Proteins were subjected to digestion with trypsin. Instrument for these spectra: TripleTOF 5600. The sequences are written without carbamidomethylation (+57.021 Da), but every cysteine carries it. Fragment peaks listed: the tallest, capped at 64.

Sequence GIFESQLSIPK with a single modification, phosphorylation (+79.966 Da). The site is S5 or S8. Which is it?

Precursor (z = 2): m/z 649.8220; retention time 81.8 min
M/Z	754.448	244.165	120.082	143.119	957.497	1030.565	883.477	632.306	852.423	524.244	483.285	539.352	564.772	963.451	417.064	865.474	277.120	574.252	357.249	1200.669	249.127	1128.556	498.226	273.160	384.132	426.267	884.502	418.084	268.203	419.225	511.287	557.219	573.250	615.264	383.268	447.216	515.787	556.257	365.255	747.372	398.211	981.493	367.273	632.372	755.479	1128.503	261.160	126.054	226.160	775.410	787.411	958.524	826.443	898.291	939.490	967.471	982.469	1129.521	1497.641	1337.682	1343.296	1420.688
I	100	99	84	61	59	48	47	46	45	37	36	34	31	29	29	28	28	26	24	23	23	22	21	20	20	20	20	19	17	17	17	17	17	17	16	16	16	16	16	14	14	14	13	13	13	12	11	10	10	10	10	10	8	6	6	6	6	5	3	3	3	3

On the basis of y4 at 524.244 and b7 at 775.410, the site that fits is S8, not S5. The modification is on S8: GIFESQLS(ph)IPK.

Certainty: near certain, 99%
Identified fragments: 120.082 [imm F]; 143.119 [a2]; 244.165 [y2]; 261.160 [int(IF)]; 277.120 [int(FE)]; 357.249 [y3]; 419.225 [a4]; 426.267 [y4-H3PO4]; 447.216 [b4]; 515.787 [y9-H3PO4^2]; 524.244 [y4]; 539.352 [y5-H3PO4]; 556.257 [y9-NH3^2]; 564.772 [y9^2]; 747.372 [y6-H2O]; 754.448 [y7-H3PO4]; 775.410 [b7]; 852.423 [y7]; 883.477 [y8-H3PO4]; 957.497 [b9-H3PO4]; 963.451 [y8-H2O]; 1030.565 [y9-H3PO4]; 1128.556 [y9]